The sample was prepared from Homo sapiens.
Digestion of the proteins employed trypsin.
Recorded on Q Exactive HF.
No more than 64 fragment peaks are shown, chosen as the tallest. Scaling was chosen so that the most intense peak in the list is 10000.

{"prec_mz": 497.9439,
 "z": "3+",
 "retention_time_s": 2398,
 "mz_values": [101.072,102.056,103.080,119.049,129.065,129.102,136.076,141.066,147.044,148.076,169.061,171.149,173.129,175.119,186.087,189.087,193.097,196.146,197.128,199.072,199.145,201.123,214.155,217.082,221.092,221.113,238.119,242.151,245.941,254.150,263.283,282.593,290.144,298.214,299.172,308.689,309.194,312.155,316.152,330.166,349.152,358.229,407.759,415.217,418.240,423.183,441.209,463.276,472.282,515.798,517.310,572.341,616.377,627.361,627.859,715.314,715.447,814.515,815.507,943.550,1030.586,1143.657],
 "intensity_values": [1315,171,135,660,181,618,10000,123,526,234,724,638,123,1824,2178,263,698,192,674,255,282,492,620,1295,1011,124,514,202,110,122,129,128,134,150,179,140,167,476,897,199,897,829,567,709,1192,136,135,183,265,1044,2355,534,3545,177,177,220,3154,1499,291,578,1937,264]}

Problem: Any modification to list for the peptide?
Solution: No, there is none to report.

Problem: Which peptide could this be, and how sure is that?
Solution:
1. YGQISEVVVVKDR | confident

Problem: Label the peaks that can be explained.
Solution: 101.072 = immonium Q, 102.056 = immonium E, 136.076 = immonium Y, 171.149 = VV-28 internal, 173.129 = IS-28 internal, 175.119 = y1, 186.087 = GQ internal, 189.087 = SE-28 internal, 193.097 = a2, 199.072 = SE-18 internal, 199.145 = VV internal, 201.123 = IS internal, 214.155 = QI-28 internal, 217.082 = SE internal, 221.092 = b2, 242.151 = QI internal, 290.144 = y2, 298.214 = VVV internal, 299.172 = GQI internal, 308.689 = y5^2, 312.155 = ISE-18 internal, 316.152 = SEV internal, 330.166 = ISE internal, 349.152 = b3, 358.229 = y6^2, 407.759 = y7^2, 415.217 = SEVV internal, 418.240 = y3, 463.276 = y8-18^2, 472.282 = y8^2, 515.798 = y9^2, 517.310 = y4, 572.341 = y10^2, 616.377 = y5, 627.361 = y11-18^2, 627.859 = y11-17^2, 715.447 = y6, 814.515 = y7, 943.550 = y8, 1030.586 = y9, 1143.657 = y10

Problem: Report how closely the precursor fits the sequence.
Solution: Error in ppm: +0.4 (calculated m/z 497.9437).

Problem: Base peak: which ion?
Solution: The ion at m/z 136.076 is immonium Y, corresponding to the immonium ion of tyrosine.

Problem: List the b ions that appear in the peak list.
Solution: b2 and b3.